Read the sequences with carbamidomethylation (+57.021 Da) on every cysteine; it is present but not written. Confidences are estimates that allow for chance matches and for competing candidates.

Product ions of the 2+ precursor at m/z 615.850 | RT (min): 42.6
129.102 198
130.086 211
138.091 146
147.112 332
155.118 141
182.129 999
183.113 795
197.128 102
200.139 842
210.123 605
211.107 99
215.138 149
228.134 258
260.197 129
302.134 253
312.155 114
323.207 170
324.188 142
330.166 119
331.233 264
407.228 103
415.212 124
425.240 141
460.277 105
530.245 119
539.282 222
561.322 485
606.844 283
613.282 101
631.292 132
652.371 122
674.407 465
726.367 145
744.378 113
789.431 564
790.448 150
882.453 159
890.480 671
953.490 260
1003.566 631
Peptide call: QVLTDITEAIK
Probability: 99%
Chemical formula: C54H95N13O19
Calculated monoisotopic mass: 1229.6867 Da
Matched intensity: 73%
Bonds covered: 9 of 10
Order not shown by the fragments: Q1-V2
Assignments:
129.102 198 y1-H2O
130.086 211 y1-NH3
138.091 146 unassigned
147.112 332 y1
155.118 141 unassigned
182.129 999 unassigned
183.113 795 unassigned
197.128 102 int(LT-H2O)
200.139 842 a2
210.123 605 b2-H2O
211.107 99 b2-NH3
215.138 149 int(LT)
228.134 258 b2
260.197 129 y2
302.134 253 int(TEA)
312.155 114 int(LTD-H2O)
323.207 170 b3-H2O
324.188 142 b3-NH3
330.166 119 int(LTD)
331.233 264 y3
407.228 103 unassigned
415.212 124 unassigned
425.240 141 b4-NH3
460.277 105 y4
530.245 119 unassigned
539.282 222 b5-H2O
561.322 485 y5
606.844 283 prec-H2O^2
613.282 101 unassigned
631.292 132 unassigned
652.371 122 b6-H2O
674.407 465 y6
726.367 145 unassigned
744.378 113 unassigned
789.431 564 y7
790.448 150 unassigned
882.453 159 b8-H2O
890.480 671 y8
953.490 260 b9-H2O
1003.566 631 y9

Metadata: The sample under study is from Homo sapiens. Fragmentation by HCD.